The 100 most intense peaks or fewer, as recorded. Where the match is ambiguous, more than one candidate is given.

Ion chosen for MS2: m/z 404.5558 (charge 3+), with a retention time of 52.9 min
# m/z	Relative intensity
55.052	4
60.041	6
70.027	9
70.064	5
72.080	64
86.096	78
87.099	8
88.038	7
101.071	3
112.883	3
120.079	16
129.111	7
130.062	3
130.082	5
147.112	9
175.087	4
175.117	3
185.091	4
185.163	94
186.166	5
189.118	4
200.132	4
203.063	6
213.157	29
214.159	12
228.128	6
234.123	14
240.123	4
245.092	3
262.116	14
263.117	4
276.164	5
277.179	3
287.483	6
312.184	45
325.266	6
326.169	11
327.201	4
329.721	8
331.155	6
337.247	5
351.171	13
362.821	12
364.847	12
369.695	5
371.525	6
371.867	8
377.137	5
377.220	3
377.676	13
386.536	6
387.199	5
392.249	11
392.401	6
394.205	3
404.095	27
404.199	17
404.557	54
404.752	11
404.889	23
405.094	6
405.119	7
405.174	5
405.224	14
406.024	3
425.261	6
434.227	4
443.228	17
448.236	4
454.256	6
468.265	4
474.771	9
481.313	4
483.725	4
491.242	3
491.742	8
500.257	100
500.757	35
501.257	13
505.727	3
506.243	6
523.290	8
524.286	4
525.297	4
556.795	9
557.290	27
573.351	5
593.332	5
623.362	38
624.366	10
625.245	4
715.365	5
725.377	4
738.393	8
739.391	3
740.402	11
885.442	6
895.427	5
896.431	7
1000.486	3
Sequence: VINFDPLHTR
Assignment confidence: 99%
Modified residues: none; Monoisotopic mass: 1210.6459 Da; Mass error: -0.2 ppm; Precursor neutral mass: 1210.646 Da
Ion assignments: {"175.117": "y1", "276.164": "y2", "623.362": "y5", "312.184": "y5++", "738.393": "y6", "369.695": "y6++", "885.442": "y7", "443.228": "y7++", "500.257": "y8++", "556.795": "y9++", "213.157": "b2", "327.201": "b3", "434.227": "y7-H2O++", "491.242": "y8-H2O++", "491.742": "y8-NH3++", "185.163": "a2", "234.123": "internal NF-CO", "262.116": "internal NF", "326.169": "internal DPL", "70.064": "immonium P", "72.080": "immonium V", "86.096": "immonium L/I", "88.038": "immonium D", "120.079": "immonium F", "129.111": "immonium R", "87.099": "immonium L/I isotope", "186.166": "a2 isotope", "263.117": "internal NF isotope", "500.757": "y8++ isotope", "501.257": "y8++ 2nd isotope", "624.366": "y5 isotope", "739.391": "y6 isotope"}

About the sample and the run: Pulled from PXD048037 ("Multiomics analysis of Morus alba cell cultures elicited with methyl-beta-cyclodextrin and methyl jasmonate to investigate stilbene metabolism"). This one is from Morus alba. Recorded for this sample: material: suspension culture cells; extract: total protein, phenol extraction, tryptic digest. Enzyme: trypsin. Spectra were acquired by CID fragmentation; the instrument was 6550 iFunnel Q-TOF LC/MS.